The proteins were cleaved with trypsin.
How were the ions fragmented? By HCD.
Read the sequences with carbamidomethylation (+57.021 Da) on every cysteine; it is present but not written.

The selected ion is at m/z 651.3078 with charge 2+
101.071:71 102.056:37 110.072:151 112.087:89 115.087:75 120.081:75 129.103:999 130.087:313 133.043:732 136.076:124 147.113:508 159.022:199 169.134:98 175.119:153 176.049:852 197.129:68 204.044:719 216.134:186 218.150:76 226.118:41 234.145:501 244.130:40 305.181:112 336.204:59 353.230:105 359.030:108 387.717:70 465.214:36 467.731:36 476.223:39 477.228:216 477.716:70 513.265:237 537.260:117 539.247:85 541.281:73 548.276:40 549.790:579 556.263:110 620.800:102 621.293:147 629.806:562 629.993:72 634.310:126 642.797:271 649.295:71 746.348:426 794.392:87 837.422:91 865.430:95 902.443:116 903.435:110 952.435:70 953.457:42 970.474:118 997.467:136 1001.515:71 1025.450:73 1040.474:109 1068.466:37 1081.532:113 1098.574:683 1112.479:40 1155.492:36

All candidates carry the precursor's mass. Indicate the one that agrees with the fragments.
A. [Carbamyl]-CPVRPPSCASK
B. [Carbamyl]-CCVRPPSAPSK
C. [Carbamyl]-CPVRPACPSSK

(A)
Compare the matched b and y ions: 14 for A, 7 for B and 12 for C.

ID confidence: 99%
Marked peaks: y1 147.113, y2 234.145, y3 305.181, y4 465.214, y6 649.295, y7 746.348, y8 902.443, y9 1001.515, y10 1098.574, y10++ 549.790, b1 204.044, b4 556.263, b9 1068.466, b10 1155.492, y1-H2O 129.103, y1-NH3 130.087, y2-H2O 216.134, y10-NH3 1081.532, y10-NH3++ 541.281, b4-NH3 539.247, a1 176.049, a9 1040.474, precursor-NH3++ 642.797, internal PV-CO 169.134, internal PV 197.129, internal PVR 353.230, R-NH3 immonium 112.087, C(cam) immonium 133.043